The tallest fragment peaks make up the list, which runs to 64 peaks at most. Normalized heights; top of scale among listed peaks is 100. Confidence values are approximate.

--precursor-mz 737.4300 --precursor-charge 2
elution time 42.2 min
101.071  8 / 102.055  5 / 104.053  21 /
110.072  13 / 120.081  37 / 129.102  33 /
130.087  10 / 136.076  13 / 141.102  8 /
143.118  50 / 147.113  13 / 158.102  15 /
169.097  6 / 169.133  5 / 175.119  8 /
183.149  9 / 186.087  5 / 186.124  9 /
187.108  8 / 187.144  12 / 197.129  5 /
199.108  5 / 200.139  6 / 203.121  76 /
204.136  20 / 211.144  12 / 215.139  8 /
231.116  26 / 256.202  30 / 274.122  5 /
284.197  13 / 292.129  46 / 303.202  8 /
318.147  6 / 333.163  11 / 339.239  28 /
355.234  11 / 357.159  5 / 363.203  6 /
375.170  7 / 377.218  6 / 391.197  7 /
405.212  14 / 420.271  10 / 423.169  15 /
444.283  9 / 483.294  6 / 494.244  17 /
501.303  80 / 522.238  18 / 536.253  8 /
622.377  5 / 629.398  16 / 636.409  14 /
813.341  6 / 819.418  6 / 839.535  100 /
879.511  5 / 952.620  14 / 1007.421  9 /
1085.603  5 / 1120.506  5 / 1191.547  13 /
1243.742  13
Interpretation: MVSGFIPLKPTVK(+57.02)
Confidence: 50%
Precursor neutral mass: 1472.845 Da
What each peak is: 104.053 [Imm-M], 120.081 [Imm-F], 183.149 [int(IP-CO)], 186.124 [y(1)-H2O], 187.108 [y(1)-NH3], 199.108 [int(PT)], 203.121 [a(2)], 204.136 [y(1)], 211.144 [int(IP)], 231.116 [b(2)], 292.129 [int(SGF)], 303.202 [y(2)], 318.147 [b(3)], 339.239 [int(PLK)], 357.159 [b(4)-H2O], 375.170 [b(4)], 391.197 [int(VSGF)], 405.212 [int(SGFI)], 420.271 [y(7)^2], 483.294 [y(4)-H2O], 494.244 [a(5)], 501.303 [y(4)], 522.238 [b(5)], 622.377 [y(11)^2], 629.398 [y(5)], 636.409 [int(PLKPTV)], 839.535 [y(7)], 952.620 [y(8)], 1243.742 [y(11)]

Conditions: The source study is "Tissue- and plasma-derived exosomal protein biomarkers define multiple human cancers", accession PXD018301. Species listed for the study: Homo sapiens and Mus musculus. The study profiles the proteome of exosomes and exomeres from cancer cell lines, tissue explants, plasma and other bodily fluids to find pan-exosome markers and cancer-specific exosomal protein biomarkers. The enzyme used for digestion was trypsin. Tandem mass spectra were obtained by HCD.